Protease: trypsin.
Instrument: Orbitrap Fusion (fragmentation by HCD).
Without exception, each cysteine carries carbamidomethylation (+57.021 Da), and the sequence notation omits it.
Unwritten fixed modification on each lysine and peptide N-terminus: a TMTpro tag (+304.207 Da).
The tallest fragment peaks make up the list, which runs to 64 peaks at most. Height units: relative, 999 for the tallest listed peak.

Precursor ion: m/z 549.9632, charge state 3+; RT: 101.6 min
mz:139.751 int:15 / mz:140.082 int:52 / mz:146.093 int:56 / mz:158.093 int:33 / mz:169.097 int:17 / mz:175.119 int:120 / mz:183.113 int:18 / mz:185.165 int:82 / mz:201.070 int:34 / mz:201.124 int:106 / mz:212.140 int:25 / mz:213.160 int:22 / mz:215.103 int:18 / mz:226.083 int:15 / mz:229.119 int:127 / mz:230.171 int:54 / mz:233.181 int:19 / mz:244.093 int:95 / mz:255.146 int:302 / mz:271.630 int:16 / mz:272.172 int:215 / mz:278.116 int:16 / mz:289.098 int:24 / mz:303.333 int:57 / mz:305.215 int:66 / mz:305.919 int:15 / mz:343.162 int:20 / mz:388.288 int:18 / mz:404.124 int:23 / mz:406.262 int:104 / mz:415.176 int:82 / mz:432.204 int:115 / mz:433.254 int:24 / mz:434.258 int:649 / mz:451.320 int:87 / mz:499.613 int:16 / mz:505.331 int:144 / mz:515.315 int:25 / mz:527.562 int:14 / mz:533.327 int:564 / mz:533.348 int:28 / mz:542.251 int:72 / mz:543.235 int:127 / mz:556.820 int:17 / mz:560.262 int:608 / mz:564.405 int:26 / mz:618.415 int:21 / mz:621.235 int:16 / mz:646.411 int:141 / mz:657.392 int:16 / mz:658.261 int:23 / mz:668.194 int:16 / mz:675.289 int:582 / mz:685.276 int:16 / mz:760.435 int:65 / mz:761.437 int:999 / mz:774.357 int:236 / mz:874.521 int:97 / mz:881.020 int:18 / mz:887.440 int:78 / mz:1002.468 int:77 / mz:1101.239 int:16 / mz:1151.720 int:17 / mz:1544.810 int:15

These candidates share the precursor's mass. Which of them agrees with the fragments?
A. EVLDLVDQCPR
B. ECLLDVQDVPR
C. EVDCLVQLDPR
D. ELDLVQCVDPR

A, namely EVLDLVDQCPR.

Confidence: 0.99
Fragment matches: 175.119 is y1+, 272.172 is y2+, 432.204 is y3+, 560.262 is y4+, 675.289 is y5+, 774.357 is y6+, 887.440 is y7+, 1002.468 is y8+, 434.258 is b1+, 533.327 is b2+, 646.411 is b3+, 761.437 is b4+, 874.521 is b5+, 158.093 is y1-NH3+, 255.146 is y2-NH3+, 415.176 is y3-NH3+, 542.251 is y4-H2O+, 543.235 is y4-NH3+, 658.261 is y5-NH3+, 515.315 is b2-H2O+, 406.262 is a1+, 505.331 is a2+, 618.415 is a3+, 185.165 is internal VL-CO, 201.124 is internal LD-CO, 213.160 is internal VL, 215.103 is internal VD, 229.119 is internal LD, 244.093 is internal DQ, 289.098 is internal QC, 343.162 is internal VDQ, 404.124 is internal DQC, 305.215 is whole tag